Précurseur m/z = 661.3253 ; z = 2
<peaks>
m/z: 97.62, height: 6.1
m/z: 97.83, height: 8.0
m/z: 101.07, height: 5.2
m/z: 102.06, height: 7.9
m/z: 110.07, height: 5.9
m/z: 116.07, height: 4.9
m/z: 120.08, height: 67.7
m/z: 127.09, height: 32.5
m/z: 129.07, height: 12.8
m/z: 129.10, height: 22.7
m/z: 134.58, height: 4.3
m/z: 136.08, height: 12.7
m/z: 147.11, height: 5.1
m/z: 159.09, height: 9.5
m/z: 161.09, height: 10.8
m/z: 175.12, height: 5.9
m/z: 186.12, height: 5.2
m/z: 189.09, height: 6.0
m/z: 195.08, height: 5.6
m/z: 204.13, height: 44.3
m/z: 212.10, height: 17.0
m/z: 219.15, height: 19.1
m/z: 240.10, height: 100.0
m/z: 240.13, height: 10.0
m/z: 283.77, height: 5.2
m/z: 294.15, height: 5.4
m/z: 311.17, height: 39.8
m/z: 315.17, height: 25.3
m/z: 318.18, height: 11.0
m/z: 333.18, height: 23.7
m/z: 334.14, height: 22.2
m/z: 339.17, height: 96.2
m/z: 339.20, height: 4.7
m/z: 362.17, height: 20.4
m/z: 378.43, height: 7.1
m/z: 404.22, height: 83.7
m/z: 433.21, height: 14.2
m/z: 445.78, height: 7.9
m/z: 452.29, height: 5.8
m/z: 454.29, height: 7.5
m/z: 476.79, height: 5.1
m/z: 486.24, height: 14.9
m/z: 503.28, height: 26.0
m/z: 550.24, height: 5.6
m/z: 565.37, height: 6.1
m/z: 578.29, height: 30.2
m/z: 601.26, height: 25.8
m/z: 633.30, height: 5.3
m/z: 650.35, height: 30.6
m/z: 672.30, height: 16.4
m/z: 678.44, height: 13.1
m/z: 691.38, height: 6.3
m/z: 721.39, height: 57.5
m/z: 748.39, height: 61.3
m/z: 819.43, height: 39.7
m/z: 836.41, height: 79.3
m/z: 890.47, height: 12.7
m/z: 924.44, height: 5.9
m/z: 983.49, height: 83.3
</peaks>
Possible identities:
1) [Gln->pyro-Glu]-QQVFDAFVAEGK, 99%
Mass error: +0.8 ppm | Bond coverage: 10 of 11 | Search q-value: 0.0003 | Source protein: Isocitrate lyase (PA2634, Q9I0K4) | Position in protein: 393-404 | Taxon: Pseudomonas aeruginosa | Measured neutral mass: 1320.636 Da | Order not shown by the fragments: Q1-Q2
Fragment matches: 240.10 (b2), 339.17 (b3), 404.22 (y4), 983.49 (y9), 836.41 (y8), 120.08 (imm(F)), 721.39 (y7), 204.13 (y2), 311.17 (a3), 650.35 (y6), 503.28 (y5), 601.26 (b5), 315.17 (y3-H2O), 333.18 (y3), 129.10 (y1-H2O), 334.14 (internal FDA), 362.17 (internal VFD), 212.10 (a2), 672.30 (b6), 486.24 (b4), 433.21 (internal VFDA), 318.18 (internal AFV), 102.06 (imm(E)), 186.12 (y2-H2O), 101.07 (imm(Q)), 147.11 (y1)

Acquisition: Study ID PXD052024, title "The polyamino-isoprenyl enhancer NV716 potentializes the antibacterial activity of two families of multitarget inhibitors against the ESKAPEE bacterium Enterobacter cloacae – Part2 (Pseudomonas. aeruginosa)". Sample from Pseudomonas aeruginosa BWHPSA046. Conditions of this sample: strain: PAO1; material: total cell lysate; extract: streptavidin enrichment of desthiobiotin-clicked proteins. Proteolysis: trypsin. Instrument for these spectra: Q Exactive Plus. These are deconvoluted peaks, so an ion of higher charge, the precursor included, can appear at its 1+ m/z.